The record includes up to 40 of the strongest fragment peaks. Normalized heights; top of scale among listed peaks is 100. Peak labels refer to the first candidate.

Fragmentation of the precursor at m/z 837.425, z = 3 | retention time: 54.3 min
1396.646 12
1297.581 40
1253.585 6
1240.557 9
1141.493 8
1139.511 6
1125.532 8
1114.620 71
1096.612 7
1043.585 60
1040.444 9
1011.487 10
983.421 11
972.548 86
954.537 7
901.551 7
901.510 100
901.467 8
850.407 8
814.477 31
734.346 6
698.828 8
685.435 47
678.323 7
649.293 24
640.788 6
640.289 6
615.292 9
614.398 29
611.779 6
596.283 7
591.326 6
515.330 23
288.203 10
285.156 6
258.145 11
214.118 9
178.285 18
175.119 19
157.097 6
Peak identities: {"175.119": "y1", "288.203": "y2", "515.330": "y4", "614.398": "y5", "685.435": "y6", "814.477": "y7", "901.510": "y8", "972.548": "y9", "1043.585": "y10", "1114.620": "y11", "157.097": "b2", "258.145": "b3", "591.326": "b6", "1011.487": "b10", "1125.532": "b11", "1240.557": "b12", "1297.581": "b13", "649.293": "b13²⁺", "1396.646": "b14", "698.828": "b14²⁺", "734.346": "b15²⁺", "954.537": "y9-H2O", "1096.612": "y11-H2O", "611.779": "b12-H2O²⁺", "640.289": "b13-H2O²⁺", "214.118": "VN internal", "285.156": "AVN internal", "596.283": "PVHFD internal", "640.788": "b13-H2O²⁺ 13C"}
Candidate sequences:
1) GVTPVHFDSANDGVAAASEAVNLLR, probability 99%
Chemical formula: C108H172N32O37
Theoretical neutral mass: 2509.2561 Da
Cleavages seen: 17 of 24
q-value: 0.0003
Protein's organism: Escherichia coli
Neutral mass: 2509.253 Da
Order not fixed by the main ion series: G1-V2, P4-H6, F7-A10, N22-L23

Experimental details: Sample source (organism): Escherichia coli. Conditions of this sample: run type: fraction series; strain: K12; material: affinity pull-down eluate from cell lysate; genotype: SPA-tagged yacL; treatment: anti-FLAG pull-down, bait YacL; extract: sulfo-SDA crosslinked tryptic peptides, peptide size exclusion fraction; fraction: SEC fraction 07. Digestion: trypsin. What were the spectra measured on? Orbitrap Fusion Lumos.